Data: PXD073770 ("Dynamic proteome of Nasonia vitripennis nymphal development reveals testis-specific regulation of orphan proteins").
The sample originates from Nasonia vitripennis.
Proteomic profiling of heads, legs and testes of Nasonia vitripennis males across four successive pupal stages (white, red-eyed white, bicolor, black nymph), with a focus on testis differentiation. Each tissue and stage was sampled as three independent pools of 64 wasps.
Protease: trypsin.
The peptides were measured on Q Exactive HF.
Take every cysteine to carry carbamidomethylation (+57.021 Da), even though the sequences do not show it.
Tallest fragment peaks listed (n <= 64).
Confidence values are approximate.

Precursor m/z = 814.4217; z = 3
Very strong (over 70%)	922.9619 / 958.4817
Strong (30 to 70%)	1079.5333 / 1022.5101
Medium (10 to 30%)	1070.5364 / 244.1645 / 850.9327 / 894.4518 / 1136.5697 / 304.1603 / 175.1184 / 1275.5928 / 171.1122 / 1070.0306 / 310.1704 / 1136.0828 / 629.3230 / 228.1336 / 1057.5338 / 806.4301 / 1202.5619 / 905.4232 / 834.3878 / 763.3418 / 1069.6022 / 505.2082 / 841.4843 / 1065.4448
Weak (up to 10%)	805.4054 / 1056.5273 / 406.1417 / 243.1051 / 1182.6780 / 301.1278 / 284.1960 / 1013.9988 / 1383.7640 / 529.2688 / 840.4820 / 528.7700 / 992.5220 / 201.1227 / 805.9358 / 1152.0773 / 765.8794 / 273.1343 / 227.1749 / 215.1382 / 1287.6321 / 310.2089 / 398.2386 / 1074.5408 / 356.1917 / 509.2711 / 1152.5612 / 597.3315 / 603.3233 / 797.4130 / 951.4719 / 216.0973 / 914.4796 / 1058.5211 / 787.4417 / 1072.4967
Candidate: GILNQAGSGLRVPLCAACNSQVR 0.99
Molecular formula: C100H173N35O32S2
Theoretical neutral mass: 2440.2427 Da
Error: +0.2 ppm
Matched intensity: 60%
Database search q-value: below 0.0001
Measured neutral mass: 2440.243 Da
Order not shown by the fragments: G1-I2, G9-L10, R11-V12, P13-L14, N19-V22
Interpreted peaks: 171.1122 is b2, 175.1184 is y1, 216.0973 is int(SQ), 227.1749 is int(IL), 228.1336 is int(LN), 284.1960 is b3, 310.2089 is int(VPL), 356.1917 is int(LNQ), 398.2386 is b4, 509.2711 is b5-NH3, 597.3315 is b6, 603.3233 is y5, 763.3418 is y6, 765.8794 is y13²⁺, 834.3878 is y7, 850.9327 is y15²⁺, 894.4518 is y16²⁺, 905.4232 is y8, 922.9619 is y17²⁺, 958.4817 is y18²⁺, 1013.9988 is y19-NH3²⁺, 1022.5101 is y19²⁺, 1065.4448 is y9, 1070.5364 is y20-H2O²⁺, 1079.5333 is y20²⁺, 1136.0828 is y21²⁺, 1275.5928 is y11